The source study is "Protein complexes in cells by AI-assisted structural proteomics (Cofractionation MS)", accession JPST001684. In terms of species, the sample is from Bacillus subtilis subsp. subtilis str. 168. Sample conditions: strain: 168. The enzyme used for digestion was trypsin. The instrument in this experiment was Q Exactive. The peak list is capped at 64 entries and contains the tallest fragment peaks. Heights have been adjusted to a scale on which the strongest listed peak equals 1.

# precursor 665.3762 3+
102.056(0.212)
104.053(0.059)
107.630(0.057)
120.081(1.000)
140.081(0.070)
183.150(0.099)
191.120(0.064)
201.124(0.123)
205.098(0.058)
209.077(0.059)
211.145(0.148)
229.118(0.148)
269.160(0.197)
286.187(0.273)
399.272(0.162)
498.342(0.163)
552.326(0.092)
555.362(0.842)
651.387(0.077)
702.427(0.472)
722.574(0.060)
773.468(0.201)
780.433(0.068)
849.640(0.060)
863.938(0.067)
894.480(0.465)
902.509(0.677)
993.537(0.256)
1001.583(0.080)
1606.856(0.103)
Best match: LPMPIVENVVEAFGVLPR(me), probability 0.90
Monoisotopic mass: 1993.1071 Da | Precursor mass error: -0.1 ppm | Matched intensity: 92% | Bonds covered: 13 of 17 | Protein match: DNA integrity scanning protein DisA (disA, P37573) | Position in protein: 303-320
Fragment matches:
  102.056 Imm-E
  104.053 Imm-M
  120.081 Imm-F
  183.150 a2
  201.124 VE-CO internal
  205.098 FG internal
  211.145 b2
  229.118 VE internal
  269.160 y2-NH3
  286.187 y2
  399.272 y3
  498.342 y4
  552.326 b5
  555.362 y5
  651.387 b6
  702.427 y6
  773.468 y7
  780.433 b7
  894.480 b8
  902.509 y8
  993.537 b9
  1001.583 y9